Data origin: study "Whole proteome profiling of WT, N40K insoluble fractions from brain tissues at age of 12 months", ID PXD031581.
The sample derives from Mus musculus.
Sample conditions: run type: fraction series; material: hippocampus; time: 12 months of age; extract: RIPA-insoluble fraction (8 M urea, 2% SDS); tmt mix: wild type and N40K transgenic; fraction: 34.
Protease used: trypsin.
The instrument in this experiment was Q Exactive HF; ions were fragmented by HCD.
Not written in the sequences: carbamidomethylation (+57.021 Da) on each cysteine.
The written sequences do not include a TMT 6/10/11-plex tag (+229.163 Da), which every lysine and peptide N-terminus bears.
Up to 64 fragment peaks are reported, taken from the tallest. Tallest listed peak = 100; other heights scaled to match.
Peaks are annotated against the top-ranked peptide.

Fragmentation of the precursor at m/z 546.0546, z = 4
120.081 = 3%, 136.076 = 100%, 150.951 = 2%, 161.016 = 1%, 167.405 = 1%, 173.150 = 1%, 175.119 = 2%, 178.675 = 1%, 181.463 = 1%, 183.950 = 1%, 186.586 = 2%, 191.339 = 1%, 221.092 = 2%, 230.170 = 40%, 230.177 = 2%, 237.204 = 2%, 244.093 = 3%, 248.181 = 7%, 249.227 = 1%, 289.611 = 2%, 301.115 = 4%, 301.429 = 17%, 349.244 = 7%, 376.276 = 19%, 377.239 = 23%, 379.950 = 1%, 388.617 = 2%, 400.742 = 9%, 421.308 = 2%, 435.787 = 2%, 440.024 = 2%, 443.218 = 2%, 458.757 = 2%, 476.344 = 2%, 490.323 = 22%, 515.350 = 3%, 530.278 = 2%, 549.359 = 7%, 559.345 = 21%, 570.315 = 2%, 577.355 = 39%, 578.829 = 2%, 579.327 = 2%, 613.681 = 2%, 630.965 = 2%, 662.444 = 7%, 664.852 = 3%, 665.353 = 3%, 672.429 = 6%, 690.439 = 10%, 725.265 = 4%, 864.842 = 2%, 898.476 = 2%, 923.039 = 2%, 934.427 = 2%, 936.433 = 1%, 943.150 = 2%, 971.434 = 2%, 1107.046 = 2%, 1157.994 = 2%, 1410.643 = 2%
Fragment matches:
- 120.081: immonium F
- 136.076: immonium Y
- 221.092: YG internal
- 230.170: whole tag
- 244.093: DQ internal
- 301.115: GDQ internal
- 349.244: a1
- 376.276: y1
- 377.239: b1
- 400.742: y4²⁺
- 490.323: b2
- 515.350: y2-NH3
- 549.359: a3
- 559.345: b3-H2O
- 570.315: y7-NH3²⁺
- 577.355: b3
- 578.829: y7²⁺
- 579.327: y7²⁺ isotope
- 662.444: a4
- 664.852: y9²⁺
- 665.353: y9²⁺ isotope
- 672.429: b4-H2O
- 690.439: b4
- 898.476: y5-NH3
Peptide matches: {"FLSLYGDQLDMHRK": "very strong, 99%"}
Elemental formula: C93[13C]8H159N23[15N]2O26S
Calculated mass: 2180.1818 Da
Intensity explained: 80%
Bond coverage: 8 of 13
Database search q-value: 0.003
Residues whose order the peaks leave open: G6-D7, Q8-D10, M11-R13